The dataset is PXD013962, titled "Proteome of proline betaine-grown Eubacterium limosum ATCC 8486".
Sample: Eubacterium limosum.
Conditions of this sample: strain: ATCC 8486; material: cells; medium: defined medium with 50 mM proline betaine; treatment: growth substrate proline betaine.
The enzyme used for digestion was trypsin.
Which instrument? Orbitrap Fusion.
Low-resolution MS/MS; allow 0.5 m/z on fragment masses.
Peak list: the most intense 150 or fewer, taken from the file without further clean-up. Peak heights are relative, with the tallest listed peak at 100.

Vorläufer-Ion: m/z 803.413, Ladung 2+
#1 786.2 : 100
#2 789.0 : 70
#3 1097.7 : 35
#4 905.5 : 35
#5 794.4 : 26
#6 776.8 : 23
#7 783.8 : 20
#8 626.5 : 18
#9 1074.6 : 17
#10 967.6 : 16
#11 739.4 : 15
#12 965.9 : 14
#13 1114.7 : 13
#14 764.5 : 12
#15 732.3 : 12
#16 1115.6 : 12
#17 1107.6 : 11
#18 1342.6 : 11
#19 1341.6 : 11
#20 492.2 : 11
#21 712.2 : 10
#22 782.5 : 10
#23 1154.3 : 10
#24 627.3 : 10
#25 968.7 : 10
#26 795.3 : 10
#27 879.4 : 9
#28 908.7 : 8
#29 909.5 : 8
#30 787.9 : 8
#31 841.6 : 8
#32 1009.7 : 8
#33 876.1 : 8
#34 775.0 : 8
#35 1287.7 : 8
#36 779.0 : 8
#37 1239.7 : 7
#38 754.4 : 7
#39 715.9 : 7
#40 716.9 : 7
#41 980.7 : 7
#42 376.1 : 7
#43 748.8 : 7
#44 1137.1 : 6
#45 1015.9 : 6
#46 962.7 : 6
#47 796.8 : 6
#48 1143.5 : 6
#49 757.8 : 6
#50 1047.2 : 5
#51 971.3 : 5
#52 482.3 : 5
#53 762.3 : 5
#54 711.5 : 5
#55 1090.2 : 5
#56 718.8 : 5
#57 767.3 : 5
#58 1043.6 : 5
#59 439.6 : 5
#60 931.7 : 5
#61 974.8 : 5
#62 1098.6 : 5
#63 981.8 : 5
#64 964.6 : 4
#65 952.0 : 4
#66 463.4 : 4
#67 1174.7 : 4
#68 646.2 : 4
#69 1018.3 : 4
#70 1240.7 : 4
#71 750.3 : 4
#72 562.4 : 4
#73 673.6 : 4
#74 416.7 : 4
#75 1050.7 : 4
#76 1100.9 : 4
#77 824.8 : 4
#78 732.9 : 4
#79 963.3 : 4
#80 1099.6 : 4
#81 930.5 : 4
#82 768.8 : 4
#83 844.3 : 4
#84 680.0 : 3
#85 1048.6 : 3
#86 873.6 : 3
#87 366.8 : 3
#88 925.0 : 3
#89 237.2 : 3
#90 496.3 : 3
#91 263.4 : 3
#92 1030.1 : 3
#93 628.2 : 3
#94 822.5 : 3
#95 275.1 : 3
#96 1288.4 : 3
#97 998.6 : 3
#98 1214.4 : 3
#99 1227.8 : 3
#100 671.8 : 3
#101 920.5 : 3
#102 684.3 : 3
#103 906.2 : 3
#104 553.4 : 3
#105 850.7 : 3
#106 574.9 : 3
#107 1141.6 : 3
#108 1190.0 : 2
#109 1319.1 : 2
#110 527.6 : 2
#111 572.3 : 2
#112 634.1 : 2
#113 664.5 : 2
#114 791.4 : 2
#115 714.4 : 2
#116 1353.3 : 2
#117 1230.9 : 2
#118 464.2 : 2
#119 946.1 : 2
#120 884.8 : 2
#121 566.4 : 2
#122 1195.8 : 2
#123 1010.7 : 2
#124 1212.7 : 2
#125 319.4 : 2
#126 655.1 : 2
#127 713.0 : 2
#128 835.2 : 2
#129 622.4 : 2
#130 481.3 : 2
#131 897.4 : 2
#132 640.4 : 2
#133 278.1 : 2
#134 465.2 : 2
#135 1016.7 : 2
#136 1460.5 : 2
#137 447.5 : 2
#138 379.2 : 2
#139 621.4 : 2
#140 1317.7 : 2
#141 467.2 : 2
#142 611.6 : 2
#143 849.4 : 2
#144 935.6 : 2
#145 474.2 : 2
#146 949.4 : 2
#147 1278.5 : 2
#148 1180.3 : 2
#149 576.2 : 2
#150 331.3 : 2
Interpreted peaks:
mz,ion
319.4,y3+
463.4,y5+
626.5,y6+
739.4,y7+
967.6,y9+
1114.7,y10+
1227.8,y11+
1341.6,y12+
492.2,b4+
754.4,b6+
980.7,b8+
1143.5,b9+
1287.7,b11+
1097.7,y10-NH3+
622.4,b5-NH3+
1212.7,b10-H2O+
237.2,a2+
794.4,parent-H2O++
627.3,y6+ 13C
968.7,y9+ 13C
981.8,b8+ 13C
1098.6,y10-NH3+ 13C
1342.6,y12+ 13C
Shortlist: {"TYNLFDIIYSGTAK": "confident"}
Modifications: none; Monoisotopic mass: 1604.8086 Da; Share of listed intensity explained: 23%; Bond coverage: 9 of 13; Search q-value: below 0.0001; From protein: CO-methylating acetyl-CoA synthase (acsB, A0AAC9W319)